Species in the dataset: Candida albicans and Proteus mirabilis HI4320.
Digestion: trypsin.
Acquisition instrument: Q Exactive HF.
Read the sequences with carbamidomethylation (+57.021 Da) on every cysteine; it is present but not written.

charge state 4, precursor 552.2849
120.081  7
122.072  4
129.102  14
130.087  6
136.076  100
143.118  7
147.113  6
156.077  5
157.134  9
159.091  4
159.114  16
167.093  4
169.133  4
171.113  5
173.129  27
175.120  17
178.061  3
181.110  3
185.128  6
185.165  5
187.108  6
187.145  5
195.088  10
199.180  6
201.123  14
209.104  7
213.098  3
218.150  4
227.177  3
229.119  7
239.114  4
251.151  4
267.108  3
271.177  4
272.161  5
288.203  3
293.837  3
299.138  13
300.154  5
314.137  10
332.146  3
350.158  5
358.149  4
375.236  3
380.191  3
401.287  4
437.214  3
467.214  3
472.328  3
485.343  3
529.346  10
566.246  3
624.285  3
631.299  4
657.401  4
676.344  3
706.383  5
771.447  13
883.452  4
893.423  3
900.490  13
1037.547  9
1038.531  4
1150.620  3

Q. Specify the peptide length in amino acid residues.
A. 19 residues long.

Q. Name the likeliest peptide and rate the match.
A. YYGHHAVEVLHENQGALLR - confident

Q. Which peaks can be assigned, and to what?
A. 136.076: immonium Y, 143.118: AV-CO internal, 157.134: AL-CO internal, 167.093: GH-CO internal, 171.113: AV internal, 175.120: y1, 181.110: HA-CO internal, 185.128: AL internal, 195.088: GH internal, 199.180: LL-CO internal, 201.123: VE-CO internal, 209.104: HA internal, 227.177: LL internal, 229.119: VE internal, 239.114: HE-CO internal, 251.151: LH internal, 267.108: HE internal, 271.177: y2-NH3, 288.203: y2, 299.138: a2, 300.154: AVE internal, 332.146: GHH internal, 358.149: YGH internal, 380.191: LHE internal, 401.287: y3, 437.214: HAVE internal, 472.328: y4, 529.346: y5, 657.401: y6, 771.447: y7, 900.490: y8, 1037.547: y9